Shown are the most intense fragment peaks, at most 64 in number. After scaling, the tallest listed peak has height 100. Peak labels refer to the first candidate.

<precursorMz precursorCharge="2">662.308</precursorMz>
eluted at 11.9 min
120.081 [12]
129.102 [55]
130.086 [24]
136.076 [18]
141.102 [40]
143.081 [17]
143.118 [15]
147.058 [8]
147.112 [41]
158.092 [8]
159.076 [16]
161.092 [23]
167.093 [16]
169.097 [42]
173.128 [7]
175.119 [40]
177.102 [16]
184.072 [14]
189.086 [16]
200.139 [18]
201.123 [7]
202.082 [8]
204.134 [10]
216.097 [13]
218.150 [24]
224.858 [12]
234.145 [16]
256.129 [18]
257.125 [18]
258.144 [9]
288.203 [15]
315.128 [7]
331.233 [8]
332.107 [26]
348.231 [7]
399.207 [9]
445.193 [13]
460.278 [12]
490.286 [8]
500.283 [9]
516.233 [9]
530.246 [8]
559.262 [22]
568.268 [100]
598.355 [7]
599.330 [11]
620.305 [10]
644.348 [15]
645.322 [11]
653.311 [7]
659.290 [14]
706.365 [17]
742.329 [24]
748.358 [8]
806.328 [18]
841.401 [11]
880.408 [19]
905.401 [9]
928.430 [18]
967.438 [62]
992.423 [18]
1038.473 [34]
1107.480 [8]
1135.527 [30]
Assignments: 147.112 y1+; 490.286 y4+; 706.365 y6+; 880.408 y7+; 967.438 y8+; 1038.473 y9+; 1135.527 y10+; 568.268 y10++; 189.086 b2+; 129.102 y1-H2O+; 130.086 y1-NH3+; 559.262 y10-H2O++; 161.092 a2+; 258.144 a3+; 256.129 int PAS
Best match: STPASC(pam)SEETLK, 0.90
PTMs: propionamide on C6; Molecular formula: C53H90N14O23S; Calculated mass: 1322.6024 Da

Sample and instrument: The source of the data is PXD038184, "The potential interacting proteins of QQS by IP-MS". The specimen is from Arabidopsis thaliana. Conditions of this sample: material: anthers; time: flower stage 12-15; extract: immunoprecipitate. The proteins had been digested by trypsin. Spectra from LTQ, fragmentation method HCD.